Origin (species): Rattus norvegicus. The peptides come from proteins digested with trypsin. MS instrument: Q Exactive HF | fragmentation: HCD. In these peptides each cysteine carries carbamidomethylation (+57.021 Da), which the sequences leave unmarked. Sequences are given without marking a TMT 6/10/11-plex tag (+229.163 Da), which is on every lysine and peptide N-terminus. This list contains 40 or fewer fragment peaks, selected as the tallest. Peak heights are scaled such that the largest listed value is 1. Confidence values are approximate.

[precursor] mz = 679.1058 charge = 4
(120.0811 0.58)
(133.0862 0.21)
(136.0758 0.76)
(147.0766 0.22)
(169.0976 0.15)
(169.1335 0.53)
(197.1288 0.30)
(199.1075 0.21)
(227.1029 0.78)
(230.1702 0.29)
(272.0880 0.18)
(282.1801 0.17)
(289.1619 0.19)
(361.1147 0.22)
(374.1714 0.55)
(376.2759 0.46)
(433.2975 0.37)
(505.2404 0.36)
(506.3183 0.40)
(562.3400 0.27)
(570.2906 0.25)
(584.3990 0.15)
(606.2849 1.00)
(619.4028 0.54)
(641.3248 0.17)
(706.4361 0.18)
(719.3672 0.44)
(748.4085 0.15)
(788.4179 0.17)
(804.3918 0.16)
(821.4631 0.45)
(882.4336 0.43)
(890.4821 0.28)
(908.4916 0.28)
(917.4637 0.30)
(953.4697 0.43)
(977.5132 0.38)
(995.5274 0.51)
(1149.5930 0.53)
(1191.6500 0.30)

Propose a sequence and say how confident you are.
* YILSDSSPVPEFPVAYLTSENR: 0.99

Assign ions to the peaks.
120.0811 -> imm(F), 136.0758 -> imm(Y), 169.1335 -> int(PV-28), 197.1288 -> int(PV), 199.1075 -> int(PE-28), 227.1029 -> int(PE), 230.1702 -> cleaved tag, 289.1619 -> y2, 374.1714 -> int(PEF), 505.2404 -> y4, 506.3183 -> b2, 570.2906 -> int(PVPEF), 606.2849 -> y5, 619.4028 -> b3, 706.4361 -> b4, 719.3672 -> y6, 821.4631 -> b5, 882.4336 -> y7, 890.4821 -> b6-18, 908.4916 -> b6, 953.4697 -> y8, 977.5132 -> b7-18, 995.5274 -> b7, 1149.5930 -> y10, 1191.6500 -> b9

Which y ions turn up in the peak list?
y2, y4, y5, y6, y7, y8 and y10.

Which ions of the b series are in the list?
b2, b3, b4, b5, b6, b7 and b9.